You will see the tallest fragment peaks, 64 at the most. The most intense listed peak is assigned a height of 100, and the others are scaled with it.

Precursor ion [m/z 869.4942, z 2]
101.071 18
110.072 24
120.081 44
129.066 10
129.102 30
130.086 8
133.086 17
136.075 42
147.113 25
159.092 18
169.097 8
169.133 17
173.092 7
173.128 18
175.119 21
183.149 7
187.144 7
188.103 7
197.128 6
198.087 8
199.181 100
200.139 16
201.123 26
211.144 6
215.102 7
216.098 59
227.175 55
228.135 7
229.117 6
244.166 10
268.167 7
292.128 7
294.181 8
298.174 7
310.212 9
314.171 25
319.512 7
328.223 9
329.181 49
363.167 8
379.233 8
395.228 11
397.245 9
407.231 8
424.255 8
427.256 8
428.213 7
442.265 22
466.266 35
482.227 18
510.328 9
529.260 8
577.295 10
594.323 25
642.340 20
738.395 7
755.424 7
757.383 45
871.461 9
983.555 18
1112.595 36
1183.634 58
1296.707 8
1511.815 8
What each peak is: y_1 at 147.113, y_2 at 294.181, y_3 at 395.228, y_4 at 466.266, y_5 at 594.323, y_6 at 757.383, y_8 at 983.555, y_9 at 1112.595, y_10 at 1183.634, y_11 at 1296.707, y_13 at 1511.815, b_2 at 227.175, b_3 at 328.223, b_4 at 442.265, b_7 at 755.424, y_1-H2O at 129.102, y_1-NH3 at 130.086, y_5-NH3 at 577.295, b_3-H2O at 310.212, b_4-H2O at 424.255, b_7-NH3 at 738.395, a_2 at 199.181, internal-AT at 173.092, internal-TN-CO at 188.103, internal-TN-H2O at 198.087, internal-NI-CO at 200.139, internal-TN at 216.098, internal-NI at 228.135, internal-YQ at 292.128, internal-IAE at 314.171, internal-ITN at 329.181, internal-YQA at 363.167, internal-IAEI at 427.256, internal-NIAE at 428.213, imm(Q) at 101.071, imm(F) at 120.081, imm(Y) at 136.075
Match: LITNIAEIIYQATFK
Chance of being right: 99%
Other candidates: none
Chemical formula: C82H132N18O23 | Backbone bonds with an ion: 12 of 14 | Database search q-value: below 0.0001 | Protein: Uncharacterized protein CG7065 (CG7065, Q7YZA2) | Organism: Drosophila melanogaster | Observed mass: 1736.974 Da | Residues whose order the peaks leave open: none

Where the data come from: Species sampled: Drosophila melanogaster. Digestion of the proteins employed trypsin. Acquired on Q Exactive with HCD.